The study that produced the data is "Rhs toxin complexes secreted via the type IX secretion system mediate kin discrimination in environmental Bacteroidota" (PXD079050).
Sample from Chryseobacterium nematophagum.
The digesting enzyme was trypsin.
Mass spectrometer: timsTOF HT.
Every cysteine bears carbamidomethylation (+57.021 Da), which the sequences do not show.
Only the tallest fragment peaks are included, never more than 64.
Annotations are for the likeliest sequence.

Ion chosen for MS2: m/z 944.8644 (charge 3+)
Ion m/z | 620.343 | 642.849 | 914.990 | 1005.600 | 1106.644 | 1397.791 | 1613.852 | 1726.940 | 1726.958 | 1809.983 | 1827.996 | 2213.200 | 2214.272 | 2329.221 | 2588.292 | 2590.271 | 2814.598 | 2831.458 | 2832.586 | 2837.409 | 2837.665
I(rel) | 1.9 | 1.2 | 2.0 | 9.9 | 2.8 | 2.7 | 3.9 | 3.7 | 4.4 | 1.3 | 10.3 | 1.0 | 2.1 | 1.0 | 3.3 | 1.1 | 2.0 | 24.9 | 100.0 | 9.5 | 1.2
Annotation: y(9) = 1005.600, y(10) +T = 1106.644, b(5) = 620.343, b(11)^2 = 642.849, b(12) +I = 1397.791, b(14) +SE = 1613.852, b(15) +L = 1726.940, b(16) +T = 1827.996, b(16)-18 = 1809.983, parent = 2832.586
Peptide: KSIYQPNKPIDISELTPGTYILTIK (90%)
Modifications: none
Elemental formula: C131H214N30O39
Source protein: Aminopeptidase N (D1632_13225, A0A3M7L965)
Protein positions: 608-632
Precursor neutral mass: 2831.571 Da
Order taken from the database: K1-Q5, P6-D11, S13-E14, P17-K25